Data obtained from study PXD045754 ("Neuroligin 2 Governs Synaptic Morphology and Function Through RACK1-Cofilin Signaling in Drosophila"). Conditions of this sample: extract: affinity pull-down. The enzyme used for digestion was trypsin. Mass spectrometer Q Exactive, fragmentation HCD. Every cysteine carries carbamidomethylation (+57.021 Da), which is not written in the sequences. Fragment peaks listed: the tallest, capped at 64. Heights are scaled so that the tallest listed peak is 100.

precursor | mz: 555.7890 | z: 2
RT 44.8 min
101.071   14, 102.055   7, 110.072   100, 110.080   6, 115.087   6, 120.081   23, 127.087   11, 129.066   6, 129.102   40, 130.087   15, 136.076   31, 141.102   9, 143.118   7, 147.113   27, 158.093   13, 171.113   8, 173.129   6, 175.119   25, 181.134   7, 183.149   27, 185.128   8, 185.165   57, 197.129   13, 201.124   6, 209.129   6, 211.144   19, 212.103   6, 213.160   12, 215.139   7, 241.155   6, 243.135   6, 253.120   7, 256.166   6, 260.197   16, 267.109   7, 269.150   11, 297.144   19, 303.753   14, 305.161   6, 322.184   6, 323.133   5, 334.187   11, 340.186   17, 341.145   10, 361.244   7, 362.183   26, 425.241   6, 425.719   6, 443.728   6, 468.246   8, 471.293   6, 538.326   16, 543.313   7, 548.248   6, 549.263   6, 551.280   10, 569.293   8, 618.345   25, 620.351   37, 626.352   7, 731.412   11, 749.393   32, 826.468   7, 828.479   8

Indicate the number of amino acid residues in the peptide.
The peptide is 9 residues long.

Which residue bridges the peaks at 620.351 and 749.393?
The match is glutamate (E): gap 129.042, residue mass 129.043.

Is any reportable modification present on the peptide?
Yes, cyclisation to pyroglutamate on the N-terminus.

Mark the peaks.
{"y1": 175.12, "y2": 322.18, "y5": 620.35, "y6": 749.39, "y7(2+)": 443.73, "b3": 362.18, "b5": 548.25, "y1-NH3": 158.09, "y2-NH3": 305.16, "a2": 197.13, "a3": 334.19, "immonium Q": 101.07, "immonium E": 102.06, "immonium H": 110.07, "immonium F": 120.08}

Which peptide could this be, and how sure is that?
1. [-17.0265]-QIHEGLQFR [0.99]

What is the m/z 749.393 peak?
The peak at m/z 749.393 is the ion y6, which here means the last 6 residues (EGLQFR), charge 1+.